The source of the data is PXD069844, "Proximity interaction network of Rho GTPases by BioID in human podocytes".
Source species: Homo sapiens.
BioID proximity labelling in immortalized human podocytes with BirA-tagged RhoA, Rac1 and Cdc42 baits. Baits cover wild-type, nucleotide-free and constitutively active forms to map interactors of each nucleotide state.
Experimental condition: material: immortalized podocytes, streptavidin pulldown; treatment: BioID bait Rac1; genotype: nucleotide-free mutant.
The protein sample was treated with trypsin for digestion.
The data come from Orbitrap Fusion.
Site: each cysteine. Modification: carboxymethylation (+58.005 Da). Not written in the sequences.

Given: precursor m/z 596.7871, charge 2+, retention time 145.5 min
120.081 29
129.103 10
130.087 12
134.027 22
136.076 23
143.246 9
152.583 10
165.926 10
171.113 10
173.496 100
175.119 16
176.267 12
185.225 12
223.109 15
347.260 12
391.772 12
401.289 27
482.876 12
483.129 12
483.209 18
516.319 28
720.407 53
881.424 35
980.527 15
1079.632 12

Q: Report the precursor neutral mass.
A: By the relation M = (m/z − 1.00728) × 2, M is 1191.560 Da.

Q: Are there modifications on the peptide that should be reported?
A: Yes, the peptide carries cyclisation to pyroglutamate on the N-terminus.

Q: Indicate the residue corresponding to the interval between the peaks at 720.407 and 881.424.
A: Between the peaks lies a gap of 161.017, matching cysteine (C) with carboxymethylation, for which the residue mass is 161.015.

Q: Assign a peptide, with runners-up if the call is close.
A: [-17.0265]-QTVCGFDLLR (very strong, 99%)

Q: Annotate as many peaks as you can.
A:
120.081 → immonium F
175.119 → y(1)
401.289 → y(3)
516.319 → y(4)
720.407 → y(6)
881.424 → y(7)

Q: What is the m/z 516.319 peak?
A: The peak at m/z 516.319 comes from y(4), that is, the last 4 residues (DLLR), charge 1+.